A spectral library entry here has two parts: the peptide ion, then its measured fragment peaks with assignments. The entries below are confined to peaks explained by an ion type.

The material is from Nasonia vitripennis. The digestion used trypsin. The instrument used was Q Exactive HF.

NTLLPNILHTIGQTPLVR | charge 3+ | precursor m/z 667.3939
(175.119, 110) y1
(187.144, 109) internal TL-CO
(188.103, 256) a2
(198.087, 175) b2-H2O
(212.103, 248) internal PN
(215.140, 82) internal TL
(216.098, 439) b2
(301.186, 142) a3
(311.171, 292) b3-H2O
(325.186, 347) internal LPN
(329.181, 381) b3
(438.270, 198) internal LLPN
(484.323, 144) y4
(552.320, 71) y10-H2O^2+
(561.324, 83) y10^2+
(575.330, 126) internal PNILH
(585.369, 68) y5
(731.430, 61) y13^2+
(770.451, 420) y7
(771.452, 423) y7 13C
(779.955, 1000) y14^2+
(827.498, 70) y15-H2O^2+
(836.497, 273) y15^2+
(883.535, 248) y8
(893.043, 115) y16^2+
(984.581, 426) y9
(1103.634, 60) y10-H2O
(1121.641, 542) y10
(1234.724, 207) y11
Estimated probability: 99%

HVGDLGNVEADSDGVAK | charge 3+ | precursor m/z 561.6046
(129.102, 235) y1-H2O
(130.086, 50) y1-NH3
(147.113, 95) y1
(172.072, 73) internal GN
(201.123, 59) y2-NH3
(209.139, 75) a2
(218.150, 169) y2
(229.116, 68) internal DL
(237.134, 113) b2
(290.147, 96) b6^2+
(347.170, 49) b7^2+
(374.238, 178) y4
(409.183, 169) b4
(489.264, 68) y5
(494.270, 58) a5
(522.267, 275) b5
(576.299, 212) y6
(579.288, 263) b6
(665.335, 64) a7
(691.325, 292) y7
(693.331, 1000) b7
(762.362, 576) y8
(775.371, 55) b8-NH3
(792.397, 171) b8
(873.392, 125) y9-H2O
(891.402, 401) y9
Estimated probability: 99%